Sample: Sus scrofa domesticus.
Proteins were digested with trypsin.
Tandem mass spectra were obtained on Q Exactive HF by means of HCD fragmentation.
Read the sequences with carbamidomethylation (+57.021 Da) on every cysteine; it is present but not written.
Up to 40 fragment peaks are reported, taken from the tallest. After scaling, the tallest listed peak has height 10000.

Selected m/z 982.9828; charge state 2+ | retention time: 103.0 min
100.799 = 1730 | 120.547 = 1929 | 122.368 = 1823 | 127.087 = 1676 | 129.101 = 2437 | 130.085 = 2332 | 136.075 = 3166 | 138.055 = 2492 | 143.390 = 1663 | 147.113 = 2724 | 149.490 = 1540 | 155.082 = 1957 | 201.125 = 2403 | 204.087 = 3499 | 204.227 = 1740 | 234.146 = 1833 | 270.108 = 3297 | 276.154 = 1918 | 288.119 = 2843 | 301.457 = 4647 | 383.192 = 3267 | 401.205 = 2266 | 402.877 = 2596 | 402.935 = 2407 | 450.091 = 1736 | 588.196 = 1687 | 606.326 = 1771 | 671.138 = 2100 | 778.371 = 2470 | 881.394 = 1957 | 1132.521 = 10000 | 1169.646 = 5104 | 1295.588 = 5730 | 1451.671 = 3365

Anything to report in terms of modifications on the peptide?
No reportable modification.

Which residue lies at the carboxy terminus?
Residue: lysine (K).

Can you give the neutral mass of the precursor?
1963.951 Da, found by subtracting 1.00728 from the m/z and multiplying the difference by 2.

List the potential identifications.
AESLIGVYPEQGDCVISK
Confidence: high

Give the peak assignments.
y1-H2O at 129.101; y1-NH3 at 130.085; imm(Y) at 136.075; y1 at 147.113; y2 at 234.146; b3-H2O at 270.108; b3 at 288.119; b4-H2O at 383.192; b4 at 401.205; y5 at 606.326; y7 at 778.371; y10 at 1132.521; y11 at 1295.588; y13 at 1451.671